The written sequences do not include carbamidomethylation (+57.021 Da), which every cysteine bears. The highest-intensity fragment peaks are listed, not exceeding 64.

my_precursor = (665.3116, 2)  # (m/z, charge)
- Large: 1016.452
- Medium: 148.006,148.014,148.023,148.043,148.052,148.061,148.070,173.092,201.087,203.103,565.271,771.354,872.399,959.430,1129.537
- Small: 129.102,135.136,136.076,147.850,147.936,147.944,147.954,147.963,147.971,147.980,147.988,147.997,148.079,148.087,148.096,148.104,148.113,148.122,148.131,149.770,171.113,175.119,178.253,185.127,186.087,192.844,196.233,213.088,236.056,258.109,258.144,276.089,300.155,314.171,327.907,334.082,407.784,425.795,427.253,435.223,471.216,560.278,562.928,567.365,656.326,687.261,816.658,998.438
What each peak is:
185.127	y1
427.253	y3
656.326	y5
771.354	y6
872.399	y7
959.430	y8
1129.537	y10
565.271	y10++
201.087	b2
314.171	b3
1016.452	b10
471.216	y8-H2O++
998.438	b10-H2O
173.092	a2
171.113	internal-LG
258.144	internal-LGS
300.155	internal-ELG
Potential peptides:
  AELGSTDNDLER[+10.0083]: 0.99
Chemical formula: C46[13C]6H86N12[15N]4O24
Theoretical neutral mass: 1328.6084 Da
Explained intensity: 46%
Backbone bonds with an ion: 9 of 11
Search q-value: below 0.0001
Observed mass: 1328.609 Da
Residues the ladder does not order: A1-E2, N8-D9

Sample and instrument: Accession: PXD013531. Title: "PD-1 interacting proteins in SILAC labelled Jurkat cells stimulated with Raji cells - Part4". The analysed material came from Homo sapiens. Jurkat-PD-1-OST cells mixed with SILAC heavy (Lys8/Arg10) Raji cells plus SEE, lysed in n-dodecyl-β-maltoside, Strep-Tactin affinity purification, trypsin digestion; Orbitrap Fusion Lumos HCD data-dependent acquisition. Experimental condition: strain: Jurkat T cells with heavy-labelled Raji B cells; material: PD-1-OST affinity-purified complexes from cell lysate; extract: Strep-Tactin affinity purification. Cleaved with trypsin. The spectra were recorded on Orbitrap Fusion Lumos. Fragment m/z values are singly charged equivalents where a charge could be assigned, and as recorded otherwise.